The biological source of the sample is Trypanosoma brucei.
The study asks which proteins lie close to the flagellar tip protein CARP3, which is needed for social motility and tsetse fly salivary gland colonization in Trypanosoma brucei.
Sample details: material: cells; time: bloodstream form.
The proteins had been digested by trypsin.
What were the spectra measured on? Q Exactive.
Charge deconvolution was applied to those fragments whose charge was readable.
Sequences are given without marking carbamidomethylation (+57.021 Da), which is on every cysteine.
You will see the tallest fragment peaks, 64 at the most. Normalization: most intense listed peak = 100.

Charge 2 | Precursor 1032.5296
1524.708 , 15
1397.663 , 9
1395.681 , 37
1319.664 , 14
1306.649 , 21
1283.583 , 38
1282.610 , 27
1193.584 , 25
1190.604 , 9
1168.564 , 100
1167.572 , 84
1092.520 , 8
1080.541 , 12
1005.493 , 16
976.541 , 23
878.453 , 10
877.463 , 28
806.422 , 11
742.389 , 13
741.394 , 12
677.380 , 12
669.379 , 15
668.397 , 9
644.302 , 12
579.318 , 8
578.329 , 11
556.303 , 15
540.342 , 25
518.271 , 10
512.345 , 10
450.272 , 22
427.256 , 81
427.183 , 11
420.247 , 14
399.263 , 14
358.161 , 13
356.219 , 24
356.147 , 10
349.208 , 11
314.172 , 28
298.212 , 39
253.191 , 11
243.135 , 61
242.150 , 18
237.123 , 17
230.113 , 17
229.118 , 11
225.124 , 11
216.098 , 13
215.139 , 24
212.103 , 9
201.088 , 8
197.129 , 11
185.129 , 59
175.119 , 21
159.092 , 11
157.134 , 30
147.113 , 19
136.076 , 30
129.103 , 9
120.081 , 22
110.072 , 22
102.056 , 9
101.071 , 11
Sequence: AILELQ[Deamidated]LDPEEAYQGFVK
Confidence: firm
Modified residues: deamidation on Q6 | Intensity explained: 59% | Protein: Elongation factor 2 (Tb10.70.2650, Q38BE4) | Position in protein: 161-178 | Organism: Trypanosoma brucei | Measured neutral mass: 2063.045 Da
Assigned peaks:
- y_1, 147.113
- y_4, 450.272
- y_5, 578.329
- y_6, 741.394
- y_10, 1167.572
- y_11, 1282.610
- y_12, 1395.681
- y_13, 1524.708
- b_2, 185.129
- b_3, 298.212
- b_4, 427.256
- b_5, 540.342
- b_6, 669.379
- y_1-H2O, 129.103
- b_9-H2O, 976.541
- b_12-NH3, 1306.649
- a_2, 157.134
- a_4, 399.263
- a_5, 512.345
- int EA, 201.088
- int LE-CO, 215.139
- int LE-H2O, 225.124
- int LD, 229.118
- int LE, 243.135
- int PEE, 356.147
- int ILE, 356.219
- int Q[Deamidated]LD, 358.161
- int PEEA, 427.183
- Q immonium, 101.071
- E immonium, 102.056
- F immonium, 120.081
- Y immonium, 136.076